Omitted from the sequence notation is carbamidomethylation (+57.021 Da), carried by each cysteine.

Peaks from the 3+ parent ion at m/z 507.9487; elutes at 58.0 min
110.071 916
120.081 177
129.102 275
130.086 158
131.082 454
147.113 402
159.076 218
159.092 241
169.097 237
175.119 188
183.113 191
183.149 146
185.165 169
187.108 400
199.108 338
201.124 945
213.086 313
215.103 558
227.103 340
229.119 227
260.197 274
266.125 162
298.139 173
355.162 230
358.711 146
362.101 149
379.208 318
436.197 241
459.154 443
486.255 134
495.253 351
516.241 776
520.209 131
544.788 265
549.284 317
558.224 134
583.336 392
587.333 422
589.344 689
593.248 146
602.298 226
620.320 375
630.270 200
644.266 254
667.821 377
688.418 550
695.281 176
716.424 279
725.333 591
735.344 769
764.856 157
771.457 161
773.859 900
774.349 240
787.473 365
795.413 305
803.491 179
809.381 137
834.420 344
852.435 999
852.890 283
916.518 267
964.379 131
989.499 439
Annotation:
175.119: y1+ +R
436.197: y3+ +CT
549.284: y4+ +I
620.320: y5+ +A
735.344: y6+ +D
834.420: y7+ +V
266.125: b2+ +HQ
379.208: b3+ +L
589.344: b5+ +PL
688.418: b6+ +V
787.473: b7+ +V
602.298: y5-H2O+
110.071: immonium H
Peptide: HQLPLVVDAICTR
Certainty: 90%
Also possible: none close
Modifications: only the fixed ones
Chemical formula: C66H112N20O19S
Theoretical neutral mass: 1520.8133 Da
Mass error: +7.2 ppm
Matched intensity: 25%
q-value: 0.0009
From protein: Rabankyrin-5 (Ankfy1, Q810B6)
Protein positions: 665-677
Organism: Mus musculus

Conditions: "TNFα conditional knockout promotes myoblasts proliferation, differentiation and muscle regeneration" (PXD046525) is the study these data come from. In terms of species, the sample is from Mus musculus. Sample details: material: primary myoblasts; genotype: floxed control (Tnf flox); time: 2 days differentiation; extract: cytoplasmic protein fraction. The digestion used trypsin. Instrument = Orbitrap Exploris 480; fragmentation = HCD.